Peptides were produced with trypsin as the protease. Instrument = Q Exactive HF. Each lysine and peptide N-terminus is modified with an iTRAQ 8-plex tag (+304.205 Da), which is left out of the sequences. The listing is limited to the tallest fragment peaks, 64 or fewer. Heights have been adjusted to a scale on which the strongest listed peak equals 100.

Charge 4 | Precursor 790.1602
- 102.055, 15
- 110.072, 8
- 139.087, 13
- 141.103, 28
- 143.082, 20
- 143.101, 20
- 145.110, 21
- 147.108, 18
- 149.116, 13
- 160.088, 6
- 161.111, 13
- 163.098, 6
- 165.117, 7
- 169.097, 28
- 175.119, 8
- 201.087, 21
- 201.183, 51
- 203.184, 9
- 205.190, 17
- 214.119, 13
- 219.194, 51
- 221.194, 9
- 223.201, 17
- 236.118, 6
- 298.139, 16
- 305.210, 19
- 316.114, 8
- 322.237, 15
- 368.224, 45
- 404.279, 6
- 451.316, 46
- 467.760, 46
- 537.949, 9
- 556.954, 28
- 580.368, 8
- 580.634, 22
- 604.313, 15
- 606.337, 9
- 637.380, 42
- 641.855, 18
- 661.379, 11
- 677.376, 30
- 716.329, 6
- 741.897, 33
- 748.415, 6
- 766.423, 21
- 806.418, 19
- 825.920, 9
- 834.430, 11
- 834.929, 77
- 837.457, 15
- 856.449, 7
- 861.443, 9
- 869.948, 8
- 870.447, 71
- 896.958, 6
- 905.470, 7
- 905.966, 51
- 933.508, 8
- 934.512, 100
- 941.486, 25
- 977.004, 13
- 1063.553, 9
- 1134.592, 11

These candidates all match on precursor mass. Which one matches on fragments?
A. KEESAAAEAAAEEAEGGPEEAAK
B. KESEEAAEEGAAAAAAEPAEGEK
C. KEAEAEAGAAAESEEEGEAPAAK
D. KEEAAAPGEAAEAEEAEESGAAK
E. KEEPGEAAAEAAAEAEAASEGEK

Pick B, KESEEAAEEGAAAAAAEPAEGEK. Matches (b and y ions) = 2 for A, 18 for B, 2 for C, 1 for D and 4 for E.

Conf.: very strong, 99%
Peak assignments: Imm-E = 102.06, internal-PA-CO = 141.10, internal-AA = 143.08, internal-PA = 169.10, internal-EA = 201.09, internal-AAA = 214.12, internal-AEP = 298.14, whole tag = 305.21, internal-EEG = 316.11, y1 = 451.32, y6^2 = 467.76, b5^2 = 606.34, y3 = 637.38, b6^2 = 641.86, b7^2 = 677.38, b8^2 = 741.90, y4-H2O = 748.42, y4 = 766.42, b9^2 = 806.42, b10-H2O^2 = 825.92, b10^2 = 834.93, y5 = 837.46, b11-H2O^2 = 861.44, b11^2 = 870.45, b12-H2O^2 = 896.96, b12^2 = 905.97, y6 = 934.51, b13^2 = 941.49, b14^2 = 977.00, y7 = 1063.55, y8 = 1134.59